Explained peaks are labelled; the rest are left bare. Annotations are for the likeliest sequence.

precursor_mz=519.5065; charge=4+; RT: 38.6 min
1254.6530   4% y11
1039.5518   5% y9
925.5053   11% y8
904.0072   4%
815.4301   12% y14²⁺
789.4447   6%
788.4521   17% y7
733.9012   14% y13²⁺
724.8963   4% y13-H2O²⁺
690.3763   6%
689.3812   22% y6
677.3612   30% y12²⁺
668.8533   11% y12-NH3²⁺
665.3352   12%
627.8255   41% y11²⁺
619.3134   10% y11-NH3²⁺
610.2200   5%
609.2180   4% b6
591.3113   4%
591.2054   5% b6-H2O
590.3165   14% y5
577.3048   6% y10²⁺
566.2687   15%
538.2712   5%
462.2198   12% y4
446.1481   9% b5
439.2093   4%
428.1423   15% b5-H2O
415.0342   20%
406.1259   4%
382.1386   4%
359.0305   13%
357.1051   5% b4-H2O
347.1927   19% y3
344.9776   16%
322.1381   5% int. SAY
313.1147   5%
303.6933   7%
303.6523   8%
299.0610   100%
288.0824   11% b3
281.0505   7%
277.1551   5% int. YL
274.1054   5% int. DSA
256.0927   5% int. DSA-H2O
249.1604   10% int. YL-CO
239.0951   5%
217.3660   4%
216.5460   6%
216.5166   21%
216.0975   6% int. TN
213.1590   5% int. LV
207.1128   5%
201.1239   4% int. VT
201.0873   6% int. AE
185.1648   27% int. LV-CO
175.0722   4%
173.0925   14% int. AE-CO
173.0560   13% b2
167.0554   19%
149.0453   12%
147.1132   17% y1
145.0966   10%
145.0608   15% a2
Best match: DGDSAYLVTNNHVVKDAEK (prob. 99%)
Chemical formula: C88H139N25O33 | Mass error: +0.1 ppm | Cleavages seen: 15 of 18 | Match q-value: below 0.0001 | Order not fixed by the main ion series: D1-G2, S4-A5, A17-E18

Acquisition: Origin (species): Streptococcus mutans serotype C. Sample conditions: material: cytoplasmic membrane; medium: Terleckyj defined medium; genotype: wild type. Protein digestion was performed with trypsin. For these measurements the instrument was Q Exactive HF.